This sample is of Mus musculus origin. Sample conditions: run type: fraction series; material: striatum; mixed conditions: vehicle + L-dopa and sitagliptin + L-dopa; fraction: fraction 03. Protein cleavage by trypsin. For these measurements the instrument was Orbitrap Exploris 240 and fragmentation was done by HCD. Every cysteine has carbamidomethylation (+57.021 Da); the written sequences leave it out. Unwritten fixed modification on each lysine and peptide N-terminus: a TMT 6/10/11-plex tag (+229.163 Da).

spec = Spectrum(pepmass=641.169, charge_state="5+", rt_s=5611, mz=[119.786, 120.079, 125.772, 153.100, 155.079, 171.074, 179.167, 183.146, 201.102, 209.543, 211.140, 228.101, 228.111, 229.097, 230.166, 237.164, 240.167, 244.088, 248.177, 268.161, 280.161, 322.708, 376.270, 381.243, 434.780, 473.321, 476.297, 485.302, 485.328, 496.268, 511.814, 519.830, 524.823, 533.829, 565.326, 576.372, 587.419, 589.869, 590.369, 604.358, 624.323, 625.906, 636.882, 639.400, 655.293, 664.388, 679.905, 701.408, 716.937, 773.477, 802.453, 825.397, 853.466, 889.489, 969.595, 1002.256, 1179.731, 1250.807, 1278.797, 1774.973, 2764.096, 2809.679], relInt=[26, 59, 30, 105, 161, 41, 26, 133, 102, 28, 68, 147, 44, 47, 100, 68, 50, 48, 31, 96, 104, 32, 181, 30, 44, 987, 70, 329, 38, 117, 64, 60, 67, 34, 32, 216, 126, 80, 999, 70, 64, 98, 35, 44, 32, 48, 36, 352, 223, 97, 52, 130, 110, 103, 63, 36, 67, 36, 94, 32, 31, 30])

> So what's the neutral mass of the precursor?
The value is 3200.809 Da, the product of (m/z − 1.00728) and 5.

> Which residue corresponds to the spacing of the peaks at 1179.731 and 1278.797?
The gap equals 99.066 and corresponds to valine (V), which has a residue mass of 99.068.

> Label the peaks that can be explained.
y1 +K (376.270); y2 +P (473.321); y2++ (237.164); y3 +M (604.358); y4 +P (701.408); y5 +T (802.453); y6 +S (889.489); b1 +K (587.419); b4++ +PPS (434.780); b5 +T (969.595); b5++ (485.302); b6++ +P (533.829); b7 +L (1179.731); b7++ (590.369); b8 +V (1278.797); b10++ +PG (716.937); b11++ +L (773.477); b5-H2O++ (476.297); b6-H2O++ (524.823); a8 (1250.807); internal-PG (155.079); internal-PL-CO (183.146); internal-PM-CO (201.102); internal-PL (211.140); internal-PM (229.097); internal-DQ (244.088); internal-PGL (268.161); internal-PGLL (381.243); internal-PSTPL (496.268); internal-PGLLDQ (624.323); intact tag (230.166)

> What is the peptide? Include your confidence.
KPPSTPLVPGLLDQSNPLSTPMPK
Conf.: 0.99

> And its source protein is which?
General transcription factor 3C polypeptide 2 (Gtf3c2, Q8BL74), residues 116 to 139 (other genes whose proteins hold it: 1).

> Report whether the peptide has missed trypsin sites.
Missed cleavages: none.

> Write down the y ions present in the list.
y1, y2, y3, y4, y5 and y6.

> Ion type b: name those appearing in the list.
b1, b4, b5, b6, b7, b8, b10 and b11.